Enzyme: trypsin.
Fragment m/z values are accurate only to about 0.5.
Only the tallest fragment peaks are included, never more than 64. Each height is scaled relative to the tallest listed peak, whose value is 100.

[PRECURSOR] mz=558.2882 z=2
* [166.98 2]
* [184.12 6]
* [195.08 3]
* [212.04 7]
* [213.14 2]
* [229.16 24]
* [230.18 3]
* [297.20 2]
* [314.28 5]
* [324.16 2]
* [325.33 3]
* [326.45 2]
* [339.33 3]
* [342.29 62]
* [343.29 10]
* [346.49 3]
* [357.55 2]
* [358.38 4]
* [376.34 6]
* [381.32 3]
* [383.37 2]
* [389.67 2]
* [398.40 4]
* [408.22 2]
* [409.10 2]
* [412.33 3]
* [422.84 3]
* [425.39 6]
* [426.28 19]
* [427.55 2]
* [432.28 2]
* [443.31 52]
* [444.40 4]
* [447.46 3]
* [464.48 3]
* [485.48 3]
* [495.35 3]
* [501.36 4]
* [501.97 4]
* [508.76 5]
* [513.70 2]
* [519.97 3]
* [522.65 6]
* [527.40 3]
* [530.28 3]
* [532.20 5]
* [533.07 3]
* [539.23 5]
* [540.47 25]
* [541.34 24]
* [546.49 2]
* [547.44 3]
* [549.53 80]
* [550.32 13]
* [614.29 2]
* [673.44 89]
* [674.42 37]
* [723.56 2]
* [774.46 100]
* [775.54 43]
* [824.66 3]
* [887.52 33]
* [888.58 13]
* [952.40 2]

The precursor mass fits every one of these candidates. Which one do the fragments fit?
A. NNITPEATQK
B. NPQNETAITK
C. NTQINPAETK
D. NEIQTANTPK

Answer: A

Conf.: 99%
Fragment ions: b2 = 229.16 | a3 = 314.28 | b3-H2O = 324.16 | b3-NH3 = 325.33 | b3 = 342.29 | y3-H2O = 358.38 | y3 = 376.34 | b4-H2O = 425.39 | b4-NH3 = 426.28 | b4 = 443.31 | y4 = 447.46 | y9++ = 501.36 | b5 = 540.47 | precursor-H2O++ = 549.53 | y6 = 673.44 | y6 iso1 = 674.42 | y7 = 774.46 | y7 iso1 = 775.54 | y8 = 887.52 | y8 iso1 = 888.58